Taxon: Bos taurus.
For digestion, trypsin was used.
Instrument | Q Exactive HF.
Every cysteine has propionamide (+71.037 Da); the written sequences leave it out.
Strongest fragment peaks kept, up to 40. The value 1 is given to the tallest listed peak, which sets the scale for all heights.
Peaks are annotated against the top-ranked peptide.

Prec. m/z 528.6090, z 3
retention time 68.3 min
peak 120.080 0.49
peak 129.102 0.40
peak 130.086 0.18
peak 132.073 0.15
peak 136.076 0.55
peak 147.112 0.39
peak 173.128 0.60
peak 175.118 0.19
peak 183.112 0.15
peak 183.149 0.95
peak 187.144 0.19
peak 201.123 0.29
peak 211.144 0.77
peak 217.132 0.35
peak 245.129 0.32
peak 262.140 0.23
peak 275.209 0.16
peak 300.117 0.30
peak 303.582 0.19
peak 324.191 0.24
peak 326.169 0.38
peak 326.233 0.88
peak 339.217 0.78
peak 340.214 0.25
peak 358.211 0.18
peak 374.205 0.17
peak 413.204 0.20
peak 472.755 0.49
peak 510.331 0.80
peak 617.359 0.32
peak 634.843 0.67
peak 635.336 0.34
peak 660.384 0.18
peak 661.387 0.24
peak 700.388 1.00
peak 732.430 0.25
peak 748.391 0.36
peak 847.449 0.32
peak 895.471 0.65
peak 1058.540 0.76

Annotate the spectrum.
F immonium (120.080) | y1-H2O (129.102) | y1-NH3 (130.086) | Y immonium (136.076) | y1 (147.112) | a2 (173.128) | b2-H2O (183.112) | b2 (201.123) | y2 (275.209) | int(SDP) (300.117) | int(DPL) (326.169) | int(PLY) (374.205) | b4 (413.204) | y5 (617.359) | y10++ (634.843) | y6 (748.391) | y7 (895.471) | y8 (1058.540)

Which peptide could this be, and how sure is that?
ISDPLYFMDNLKK
Posterior probability: 0.99

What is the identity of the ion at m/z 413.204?
m/z 413.204 is b4: the first 4 residues (ISDP), charge 1+.

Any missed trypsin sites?
1, located after K12.

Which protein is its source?
long-chain-fatty-acid--CoA ligase (SLC27A6, A0AAA9SII8), residues 644 to 656.

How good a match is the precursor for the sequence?
Expected m/z 528.6094; deviation -0.8 ppm.